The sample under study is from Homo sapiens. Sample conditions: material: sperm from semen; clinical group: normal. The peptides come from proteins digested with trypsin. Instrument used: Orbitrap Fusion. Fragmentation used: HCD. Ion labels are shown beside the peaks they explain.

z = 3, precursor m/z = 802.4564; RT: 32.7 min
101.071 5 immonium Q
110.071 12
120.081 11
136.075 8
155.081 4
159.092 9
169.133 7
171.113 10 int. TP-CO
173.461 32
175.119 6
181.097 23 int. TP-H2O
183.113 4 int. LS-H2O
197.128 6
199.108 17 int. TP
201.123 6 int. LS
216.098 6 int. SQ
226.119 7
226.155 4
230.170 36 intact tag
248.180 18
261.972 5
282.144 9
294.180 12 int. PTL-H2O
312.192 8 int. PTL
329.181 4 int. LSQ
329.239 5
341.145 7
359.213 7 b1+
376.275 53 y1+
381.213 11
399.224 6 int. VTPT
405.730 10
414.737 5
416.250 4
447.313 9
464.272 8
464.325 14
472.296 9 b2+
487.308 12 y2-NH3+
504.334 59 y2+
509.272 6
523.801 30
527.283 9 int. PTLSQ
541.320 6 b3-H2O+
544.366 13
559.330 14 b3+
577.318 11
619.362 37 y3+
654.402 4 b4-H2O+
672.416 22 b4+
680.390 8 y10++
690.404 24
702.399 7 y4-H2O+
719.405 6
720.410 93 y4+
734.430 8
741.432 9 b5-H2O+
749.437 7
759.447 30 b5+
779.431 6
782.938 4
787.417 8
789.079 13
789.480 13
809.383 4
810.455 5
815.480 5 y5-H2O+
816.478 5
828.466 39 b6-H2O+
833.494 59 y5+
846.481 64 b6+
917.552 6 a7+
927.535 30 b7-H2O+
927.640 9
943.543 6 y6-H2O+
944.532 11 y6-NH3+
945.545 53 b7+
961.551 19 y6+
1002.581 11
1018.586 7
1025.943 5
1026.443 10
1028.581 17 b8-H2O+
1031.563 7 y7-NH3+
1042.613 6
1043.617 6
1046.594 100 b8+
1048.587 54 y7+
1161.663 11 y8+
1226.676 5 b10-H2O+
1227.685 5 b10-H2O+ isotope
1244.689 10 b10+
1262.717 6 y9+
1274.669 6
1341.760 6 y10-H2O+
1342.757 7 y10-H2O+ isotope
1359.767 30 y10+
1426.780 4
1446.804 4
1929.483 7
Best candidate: [TMT6plex]-ELSLSSVTPTLSQLTDQK[TMT6plex]
Match probability: 0.99
Other possibilities: none
Modifications: a TMT 6/10/11-plex tag on the N-terminus and a TMT 6/10/11-plex tag on K18 | Precursor error: +0.3 ppm | Intensity explained: 70% | Cleavages seen: 17 of 17 | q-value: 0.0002 | Species: Homo sapiens | Residues the ladder does not order: none